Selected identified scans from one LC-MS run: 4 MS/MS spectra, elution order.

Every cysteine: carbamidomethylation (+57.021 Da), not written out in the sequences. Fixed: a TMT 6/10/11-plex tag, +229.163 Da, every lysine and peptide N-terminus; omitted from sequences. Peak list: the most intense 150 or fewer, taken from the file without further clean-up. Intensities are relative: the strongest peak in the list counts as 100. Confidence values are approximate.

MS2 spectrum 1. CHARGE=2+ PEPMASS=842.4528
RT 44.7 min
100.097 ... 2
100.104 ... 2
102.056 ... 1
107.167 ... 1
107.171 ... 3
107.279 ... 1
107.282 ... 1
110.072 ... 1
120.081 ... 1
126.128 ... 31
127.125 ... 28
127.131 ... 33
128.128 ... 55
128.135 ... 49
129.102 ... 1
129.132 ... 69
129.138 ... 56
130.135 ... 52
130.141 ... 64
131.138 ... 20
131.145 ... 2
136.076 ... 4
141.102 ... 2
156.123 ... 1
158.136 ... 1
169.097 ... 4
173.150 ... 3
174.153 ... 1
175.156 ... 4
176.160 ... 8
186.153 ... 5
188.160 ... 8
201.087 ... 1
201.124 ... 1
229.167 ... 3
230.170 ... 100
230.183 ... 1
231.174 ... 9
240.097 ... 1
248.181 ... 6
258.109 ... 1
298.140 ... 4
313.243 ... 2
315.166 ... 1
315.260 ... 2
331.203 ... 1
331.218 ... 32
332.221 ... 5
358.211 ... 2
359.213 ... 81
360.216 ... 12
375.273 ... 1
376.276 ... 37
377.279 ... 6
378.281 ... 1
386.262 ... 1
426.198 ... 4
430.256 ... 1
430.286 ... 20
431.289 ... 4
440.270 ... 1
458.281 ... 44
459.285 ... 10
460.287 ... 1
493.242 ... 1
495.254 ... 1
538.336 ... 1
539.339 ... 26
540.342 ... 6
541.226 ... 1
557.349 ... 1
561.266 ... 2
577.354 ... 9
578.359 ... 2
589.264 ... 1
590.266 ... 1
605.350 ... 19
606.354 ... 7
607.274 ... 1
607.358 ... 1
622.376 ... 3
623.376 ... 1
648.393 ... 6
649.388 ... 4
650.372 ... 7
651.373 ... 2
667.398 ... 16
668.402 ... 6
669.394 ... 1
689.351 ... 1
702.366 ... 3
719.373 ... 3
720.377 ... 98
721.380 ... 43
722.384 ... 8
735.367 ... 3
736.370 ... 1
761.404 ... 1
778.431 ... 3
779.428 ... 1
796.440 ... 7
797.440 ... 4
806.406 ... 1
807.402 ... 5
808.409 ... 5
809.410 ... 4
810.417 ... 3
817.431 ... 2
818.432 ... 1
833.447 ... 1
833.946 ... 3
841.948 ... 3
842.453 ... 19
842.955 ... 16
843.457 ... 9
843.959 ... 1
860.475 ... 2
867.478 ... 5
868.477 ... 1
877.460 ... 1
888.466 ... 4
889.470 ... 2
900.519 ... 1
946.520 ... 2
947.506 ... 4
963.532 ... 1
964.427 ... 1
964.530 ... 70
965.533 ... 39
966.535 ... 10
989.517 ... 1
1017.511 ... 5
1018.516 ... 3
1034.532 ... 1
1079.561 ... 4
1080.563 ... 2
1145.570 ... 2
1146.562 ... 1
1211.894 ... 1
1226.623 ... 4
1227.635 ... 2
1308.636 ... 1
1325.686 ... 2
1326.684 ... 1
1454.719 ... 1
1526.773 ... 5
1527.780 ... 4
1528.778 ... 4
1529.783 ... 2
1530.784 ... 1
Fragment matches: y(1) = 376.28, y(2) = 539.34, y(3) = 667.40, y(4) = 796.44, y(5) = 867.48, y(6) = 964.53, y(7) = 1079.56, y(8) = 1226.62, y(9) = 1325.69, b(1) = 359.21, b(2) = 458.28, b(3) = 605.35, b(4) = 720.38, b(5) = 817.43, b(6) = 888.47, b(7) = 1017.51, b(8) = 1145.57, b(9) = 1308.64, y(3)-H2O = 649.39, y(3)-NH3 = 650.37, y(4)-H2O = 778.43, y(6)-H2O = 946.52, y(6)-NH3 = 947.51, b(2)-H2O = 440.27, b(4)-H2O = 702.37, a(1) = 331.22, a(2) = 430.29, a(3) = 577.35, a(6) = 860.48, a(7) = 989.52, p-H2O^2+ = 833.45, p-NH3^2+ = 833.95, p^2+ = 842.45, int. PA-CO = 141.10, int. PA = 169.10, int. AE = 201.09, int. EQ-H2O = 240.10, int. EQ = 258.11, int. PAE = 298.14, int. PAEQ = 426.20, int. PAEQY = 589.26, E immonium = 102.06, F immonium = 120.08, Y immonium = 136.08, intact tag = 230.17, tag reporter = 126.13, tag reporter = 127.13, tag reporter = 127.13, tag reporter = 128.13, tag reporter = 128.14, tag reporter = 129.13, tag reporter = 129.14, tag reporter = 130.14, tag reporter = 130.14, tag reporter = 131.14, tag reporter = 131.15, intact tag 13C = 231.17, a(1) 13C = 332.22, b(1) 13C = 360.22, y(1) 13C = 377.28, y(1) 13C2 = 378.28, a(2) 13C = 431.29, b(2) 13C = 459.29, b(2) 13C2 = 460.29, y(2) 13C = 540.34, a(3) 13C = 578.36, int. PAEQY 13C = 590.27, b(3) 13C = 606.35, b(3) 13C2 = 607.36, y(3)-NH3 13C = 651.37, y(3) 13C = 668.40, b(4) 13C = 721.38, b(4) 13C2 = 722.38, y(4)-H2O 13C = 779.43, y(4) 13C = 797.44, b(5) 13C = 818.43, p^2+ 13C = 842.96, p^2+ 13C2 = 843.46, p^2+ 13C3 = 843.96, y(5) 13C = 868.48, b(6) 13C = 889.47, y(6) 13C = 965.53, y(6) 13C2 = 966.54, b(7) 13C = 1018.52, y(7) 13C = 1080.56, y(8) 13C = 1227.64, y(9) 13C = 1326.68
Putative peptide: EVFDPAEQYK [confident, 99%]
Intensity explained: 91% | Cleavages seen: 9 of 9 | Precursor neutral mass: 1682.891 Da

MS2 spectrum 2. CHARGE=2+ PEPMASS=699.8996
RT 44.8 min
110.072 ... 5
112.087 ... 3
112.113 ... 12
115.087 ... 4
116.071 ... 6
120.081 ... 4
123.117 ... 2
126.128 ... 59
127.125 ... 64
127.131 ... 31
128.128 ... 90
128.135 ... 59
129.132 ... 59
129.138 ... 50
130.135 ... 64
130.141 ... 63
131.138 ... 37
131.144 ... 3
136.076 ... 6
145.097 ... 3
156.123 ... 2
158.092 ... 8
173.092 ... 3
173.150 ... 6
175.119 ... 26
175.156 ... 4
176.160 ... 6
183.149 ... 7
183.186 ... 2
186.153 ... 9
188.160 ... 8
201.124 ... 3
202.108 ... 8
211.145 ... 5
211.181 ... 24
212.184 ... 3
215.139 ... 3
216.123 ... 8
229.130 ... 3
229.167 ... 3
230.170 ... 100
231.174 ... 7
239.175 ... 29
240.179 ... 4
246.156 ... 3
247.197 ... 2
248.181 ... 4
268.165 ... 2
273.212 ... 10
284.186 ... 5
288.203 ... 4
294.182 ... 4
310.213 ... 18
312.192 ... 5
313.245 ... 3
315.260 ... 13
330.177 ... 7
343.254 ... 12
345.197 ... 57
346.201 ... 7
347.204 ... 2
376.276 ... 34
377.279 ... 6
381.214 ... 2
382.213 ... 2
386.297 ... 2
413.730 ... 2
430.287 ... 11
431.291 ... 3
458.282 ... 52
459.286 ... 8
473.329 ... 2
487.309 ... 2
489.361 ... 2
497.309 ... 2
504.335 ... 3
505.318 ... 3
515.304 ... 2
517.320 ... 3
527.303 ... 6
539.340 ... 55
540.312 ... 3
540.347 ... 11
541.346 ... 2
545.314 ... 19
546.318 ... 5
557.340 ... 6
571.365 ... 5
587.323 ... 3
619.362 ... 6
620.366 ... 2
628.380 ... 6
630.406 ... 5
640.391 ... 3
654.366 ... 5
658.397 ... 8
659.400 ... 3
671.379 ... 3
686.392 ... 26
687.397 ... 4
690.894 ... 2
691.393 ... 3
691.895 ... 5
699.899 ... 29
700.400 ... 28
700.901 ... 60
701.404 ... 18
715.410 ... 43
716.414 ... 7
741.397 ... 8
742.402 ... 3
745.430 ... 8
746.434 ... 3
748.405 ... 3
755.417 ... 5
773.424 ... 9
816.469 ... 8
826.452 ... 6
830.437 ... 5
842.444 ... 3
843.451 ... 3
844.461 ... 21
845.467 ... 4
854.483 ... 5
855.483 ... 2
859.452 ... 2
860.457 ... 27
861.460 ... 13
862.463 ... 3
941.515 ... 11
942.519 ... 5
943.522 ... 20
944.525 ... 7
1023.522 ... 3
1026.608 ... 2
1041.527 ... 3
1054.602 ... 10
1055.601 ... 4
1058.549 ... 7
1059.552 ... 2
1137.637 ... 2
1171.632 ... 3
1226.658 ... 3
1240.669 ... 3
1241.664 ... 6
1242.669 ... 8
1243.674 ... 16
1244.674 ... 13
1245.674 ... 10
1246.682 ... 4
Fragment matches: y(1) = 376.28, y(2) = 539.34, y(4) = 741.40, y(5) = 854.48, y(6) = 941.52, y(7) = 1054.60, b(1) = 345.20, b(2) = 458.28, b(3) = 545.31, b(4) = 658.40, b(5) = 773.42, b(6) = 860.46, b(7) = 1023.52, b(3)-H2O = 527.30, b(4)-H2O = 640.39, b(5)-H2O = 755.42, b(6)-H2O = 842.44, a(2) = 430.29, a(3) = 517.32, a(4) = 630.41, a(5) = 745.43, p-H2O^2+ = 690.89, p^2+ = 699.90, Y immonium = 136.08, intact tag = 230.17, tag reporter = 126.13, tag reporter = 127.13, tag reporter = 127.13, tag reporter = 128.13, tag reporter = 128.14, tag reporter = 129.13, tag reporter = 129.14, tag reporter = 130.14, tag reporter = 130.14, tag reporter = 131.14, tag reporter = 131.14, intact tag 13C = 231.17, b(1) 13C = 346.20, b(1) 13C2 = 347.20, y(1) 13C = 377.28, a(2) 13C = 431.29, b(2) 13C = 459.29, y(2) 13C = 540.35, y(2) 13C2 = 541.35, b(3) 13C = 546.32, b(4) 13C = 659.40, p-H2O^2+ 13C = 691.39, p^2+ 13C = 700.40, y(4) 13C = 742.40, a(5) 13C = 746.43, b(6)-H2O 13C = 843.45, y(5) 13C = 855.48, b(6) 13C = 861.46, b(6) 13C2 = 862.46, y(6) 13C = 942.52, y(7) 13C = 1055.60
Putative peptide: DISLDSYK [confident, 99%]
Intensity explained: 63% | Cleavages seen: 7 of 7 | Precursor neutral mass: 1397.785 Da

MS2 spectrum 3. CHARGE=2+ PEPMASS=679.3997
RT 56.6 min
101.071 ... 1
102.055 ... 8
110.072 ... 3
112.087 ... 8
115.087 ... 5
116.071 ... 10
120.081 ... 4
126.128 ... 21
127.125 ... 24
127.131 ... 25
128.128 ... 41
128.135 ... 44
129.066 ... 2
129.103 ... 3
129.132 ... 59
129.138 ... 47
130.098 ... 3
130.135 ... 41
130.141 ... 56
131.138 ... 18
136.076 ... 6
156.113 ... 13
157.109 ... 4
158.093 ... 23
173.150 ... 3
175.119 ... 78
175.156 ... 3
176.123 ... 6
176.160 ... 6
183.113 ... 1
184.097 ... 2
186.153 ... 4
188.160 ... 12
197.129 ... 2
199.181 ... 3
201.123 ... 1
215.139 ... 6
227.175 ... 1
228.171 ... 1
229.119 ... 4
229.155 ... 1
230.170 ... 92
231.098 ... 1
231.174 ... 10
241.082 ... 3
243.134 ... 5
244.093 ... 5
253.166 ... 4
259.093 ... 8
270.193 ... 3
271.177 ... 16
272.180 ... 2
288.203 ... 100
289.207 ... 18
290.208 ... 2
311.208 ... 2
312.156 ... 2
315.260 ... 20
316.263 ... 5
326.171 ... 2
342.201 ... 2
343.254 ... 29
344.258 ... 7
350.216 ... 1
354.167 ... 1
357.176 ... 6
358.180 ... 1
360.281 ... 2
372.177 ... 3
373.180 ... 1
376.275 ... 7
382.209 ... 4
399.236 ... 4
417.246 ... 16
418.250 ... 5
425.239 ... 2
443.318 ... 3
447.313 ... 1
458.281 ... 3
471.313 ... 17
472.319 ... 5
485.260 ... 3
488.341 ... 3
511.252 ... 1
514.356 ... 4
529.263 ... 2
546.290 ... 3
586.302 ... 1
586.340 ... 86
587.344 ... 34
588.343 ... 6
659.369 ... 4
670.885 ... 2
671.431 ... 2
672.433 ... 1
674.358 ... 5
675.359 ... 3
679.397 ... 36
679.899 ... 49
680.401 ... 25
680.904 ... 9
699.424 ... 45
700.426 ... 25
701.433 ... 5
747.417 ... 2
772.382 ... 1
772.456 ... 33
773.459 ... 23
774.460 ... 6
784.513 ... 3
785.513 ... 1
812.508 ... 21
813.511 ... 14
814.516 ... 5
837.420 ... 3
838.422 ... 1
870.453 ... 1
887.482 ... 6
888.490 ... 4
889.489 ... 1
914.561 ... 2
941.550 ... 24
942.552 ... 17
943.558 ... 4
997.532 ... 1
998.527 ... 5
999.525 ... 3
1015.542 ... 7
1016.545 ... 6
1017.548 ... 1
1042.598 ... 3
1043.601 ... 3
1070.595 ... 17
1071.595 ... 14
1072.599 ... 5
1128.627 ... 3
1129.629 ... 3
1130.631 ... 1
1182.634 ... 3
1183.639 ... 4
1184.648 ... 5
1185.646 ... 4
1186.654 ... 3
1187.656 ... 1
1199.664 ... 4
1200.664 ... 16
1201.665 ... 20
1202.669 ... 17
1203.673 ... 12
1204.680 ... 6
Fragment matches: y(1) = 175.12, y(2) = 288.20, y(3) = 417.25, y(4) = 546.29, y(5) = 659.37, y(6) = 772.46, y(7) = 887.48, y(8) = 1015.54, b(1) = 343.25, b(2) = 471.31, b(3) = 586.34, b(4) = 699.42, b(5) = 812.51, b(6) = 941.55, b(7) = 1070.60, y(1)-H2O = 157.11, y(1)-NH3 = 158.09, y(2)-H2O = 270.19, y(2)-NH3 = 271.18, y(3)-H2O = 399.24, y(4)-NH3 = 529.26, y(7)-NH3 = 870.45, y(8)-H2O = 997.53, a(1) = 315.26, a(2) = 443.32, a(4) = 671.43, a(5) = 784.51, a(7) = 1042.60, p-NH3^2+ = 670.89, p^2+ = 679.40, int. LI-CO = 199.18, int. DL-CO = 201.12, int. IE-CO = 215.14, int. LI = 227.18, int. DL = 229.12, int. EE-CO = 231.10, int. EE-H2O = 241.08, int. IE = 243.13, int. QD = 244.09, int. EE = 259.09, int. DLI = 342.20, int. IEE-H2O = 354.17, int. QDL = 357.18, int. IEE = 372.18, int. LIEE = 485.26, Q immonium = 101.07, E immonium = 102.06, R-NH3 immonium = 112.09, intact tag = 230.17, tag reporter = 126.13, tag reporter = 127.13, tag reporter = 127.13, tag reporter = 128.13, tag reporter = 128.14, tag reporter = 129.13, tag reporter = 129.14, tag reporter = 130.14, tag reporter = 130.14, tag reporter = 131.14, y(1) 13C = 176.12, intact tag 13C = 231.17, y(2)-NH3 13C = 272.18, y(2) 13C = 289.21, y(2) 13C2 = 290.21, a(1) 13C = 316.26, b(1) 13C = 344.26, int. QDL 13C = 358.18, int. IEE 13C = 373.18, y(3) 13C = 418.25, b(2) 13C = 472.32, b(3) 13C = 587.34, b(3) 13C2 = 588.34, a(4) 13C = 672.43, p^2+ 13C = 679.90, p^2+ 13C2 = 680.40, p^2+ 13C3 = 680.90, b(4) 13C = 700.43, b(4) 13C2 = 701.43, y(6) 13C = 773.46, y(6) 13C2 = 774.46, a(5) 13C = 785.51, b(5) 13C = 813.51, b(5) 13C2 = 814.52, y(7) 13C = 888.49, y(7) 13C2 = 889.49, b(6) 13C = 942.55, b(6) 13C2 = 943.56, y(8) 13C = 1016.55, y(8) 13C2 = 1017.55, a(7) 13C = 1043.60, b(7) 13C = 1071.60, b(7) 13C2 = 1072.60
Putative peptide: LQDLIEEIR [confident, 99%]
Intensity explained: 85% | Cleavages seen: 8 of 8 | Precursor neutral mass: 1356.785 Da

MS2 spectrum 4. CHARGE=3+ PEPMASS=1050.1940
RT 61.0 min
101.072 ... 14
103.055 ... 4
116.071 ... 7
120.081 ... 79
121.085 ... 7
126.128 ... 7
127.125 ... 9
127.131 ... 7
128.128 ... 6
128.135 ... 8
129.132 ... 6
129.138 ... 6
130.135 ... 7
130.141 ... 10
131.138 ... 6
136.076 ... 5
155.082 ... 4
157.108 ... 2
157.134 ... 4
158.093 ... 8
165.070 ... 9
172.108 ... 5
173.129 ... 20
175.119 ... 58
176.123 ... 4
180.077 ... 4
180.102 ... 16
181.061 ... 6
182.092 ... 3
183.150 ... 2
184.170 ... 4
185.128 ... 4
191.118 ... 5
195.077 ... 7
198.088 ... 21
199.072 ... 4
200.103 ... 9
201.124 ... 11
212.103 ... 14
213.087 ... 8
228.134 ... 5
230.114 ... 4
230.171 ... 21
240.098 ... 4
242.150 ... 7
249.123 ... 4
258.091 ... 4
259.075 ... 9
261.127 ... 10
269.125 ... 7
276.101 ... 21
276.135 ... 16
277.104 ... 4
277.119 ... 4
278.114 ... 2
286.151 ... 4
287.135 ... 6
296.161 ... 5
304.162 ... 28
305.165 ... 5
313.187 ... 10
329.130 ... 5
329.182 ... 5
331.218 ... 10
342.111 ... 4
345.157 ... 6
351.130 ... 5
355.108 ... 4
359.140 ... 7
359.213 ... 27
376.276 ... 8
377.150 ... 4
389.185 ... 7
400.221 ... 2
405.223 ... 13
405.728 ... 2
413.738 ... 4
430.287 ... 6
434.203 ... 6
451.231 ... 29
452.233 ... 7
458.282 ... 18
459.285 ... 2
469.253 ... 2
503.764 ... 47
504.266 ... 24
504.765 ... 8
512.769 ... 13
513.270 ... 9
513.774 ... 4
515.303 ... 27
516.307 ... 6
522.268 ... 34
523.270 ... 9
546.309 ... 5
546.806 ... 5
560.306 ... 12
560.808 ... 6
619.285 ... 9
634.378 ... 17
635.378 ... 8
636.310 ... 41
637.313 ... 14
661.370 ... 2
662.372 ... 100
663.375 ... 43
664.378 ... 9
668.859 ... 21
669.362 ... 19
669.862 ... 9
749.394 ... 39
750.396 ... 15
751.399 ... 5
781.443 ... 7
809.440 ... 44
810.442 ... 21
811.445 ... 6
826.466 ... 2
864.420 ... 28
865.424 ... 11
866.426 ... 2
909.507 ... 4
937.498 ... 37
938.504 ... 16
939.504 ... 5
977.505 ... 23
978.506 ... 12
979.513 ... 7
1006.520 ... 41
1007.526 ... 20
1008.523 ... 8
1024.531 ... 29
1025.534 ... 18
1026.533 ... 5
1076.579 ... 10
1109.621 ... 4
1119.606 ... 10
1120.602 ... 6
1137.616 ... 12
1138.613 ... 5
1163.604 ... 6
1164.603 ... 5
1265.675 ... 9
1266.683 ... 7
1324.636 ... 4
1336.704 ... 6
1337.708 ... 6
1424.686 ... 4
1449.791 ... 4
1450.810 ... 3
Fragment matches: y(1) = 175.12, y(2) = 304.16, y(3) = 451.23, y(4) = 522.27, y(5) = 636.31, y(6) = 749.39, y(7) = 864.42, y(8) = 977.51, y(9) = 1076.58, y(10) = 1163.60, y(12) = 1424.69, b(1) = 359.21, b(2) = 458.28, b(3) = 515.30, b(4) = 662.37, b(5) = 809.44, b(6) = 937.50, b(7) = 1024.53, b(8) = 1137.62, b(9) = 1265.68, b(10) = 1336.70, b(11) = 1449.79, y(1)-H2O = 157.11, y(1)-NH3 = 158.09, y(2)-H2O = 286.15, y(2)-NH3 = 287.14, y(3)-NH3 = 434.20, y(5)-NH3 = 619.29, b(7)-H2O = 1006.52, b(8)-H2O = 1119.61, a(1) = 331.22, a(2) = 430.29, a(4) = 634.38, a(5) = 781.44, a(6) = 909.51, a(8) = 1109.62, int. AL-CO = 157.13, int. QA-CO = 172.11, int. SI-CO = 173.13, int. AL = 185.13, int. QA = 200.10, int. SI = 201.12, int. QT-H2O = 212.10, int. LN = 228.13, int. QT = 230.11, int. IQ = 242.15, int. FE-CO = 249.12, int. LM[Oxidation] = 261.13, int. M[Oxidation]Q = 276.10, int. FQ = 276.14, int. FE = 277.12, int. IQA = 313.19, int. QSI = 329.18, int. M[Oxidation]QT-H2O = 359.14, int. M[Oxidation]QT = 377.15, int. LM[Oxidation]Q = 389.19, int. SIQA = 400.22, Q immonium = 101.07, F immonium = 120.08, intact tag = 230.17, tag reporter = 126.13, tag reporter = 127.13, tag reporter = 127.13, tag reporter = 128.13, tag reporter = 128.14, tag reporter = 129.13, tag reporter = 129.14, tag reporter = 130.14, tag reporter = 130.14, tag reporter = 131.14, F immonium 13C = 121.09, y(1) 13C = 176.12, int. M[Oxidation]Q 13C = 277.10, y(2) 13C = 305.17, y(3) 13C = 452.23, b(2) 13C = 459.29, b(3) 13C = 516.31, y(4) 13C = 523.27, a(4) 13C = 635.38, y(5) 13C = 637.31, b(4) 13C = 663.38, b(4) 13C2 = 664.38, y(6) 13C = 750.40, y(6) 13C2 = 751.40, b(5) 13C = 810.44, b(5) 13C2 = 811.45, y(7) 13C = 865.42, y(7) 13C2 = 866.43, b(6) 13C = 938.50, b(6) 13C2 = 939.50, y(8) 13C = 978.51, y(8) 13C2 = 979.51, b(7)-H2O 13C = 1007.53, b(7)-H2O 13C2 = 1008.52, b(7) 13C = 1025.53, b(7) 13C2 = 1026.53, b(8)-H2O 13C = 1120.60, b(8) 13C = 1138.61, y(10) 13C = 1164.60, b(9) 13C = 1266.68, b(10) 13C = 1337.71
Putative peptide: EVGFFQSIQALM[Oxidation]QTCSVLDLNAFER [confident, 99%]
Intensity explained: 78% | Cleavages seen: 22 of 24 | Precursor neutral mass: 3147.560 Da

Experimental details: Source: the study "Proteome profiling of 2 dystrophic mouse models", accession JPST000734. The specimen is from Mus musculus. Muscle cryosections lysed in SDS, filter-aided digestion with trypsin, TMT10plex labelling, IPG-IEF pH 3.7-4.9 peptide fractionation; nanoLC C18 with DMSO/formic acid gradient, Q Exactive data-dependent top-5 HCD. Experimental condition: strain: C57BL/6 background; material: tibialis anterior muscle; health: mixed: healthy and Duchenne muscular dystrophy models; multiplexed genotypes: wild type, mdx, mdx52 (3 mice each); fraction: IEF fraction 24. The proteins underwent trypsin digestion. The peptide ions were fragmented by HCD; the mass spectrometer was Q Exactive.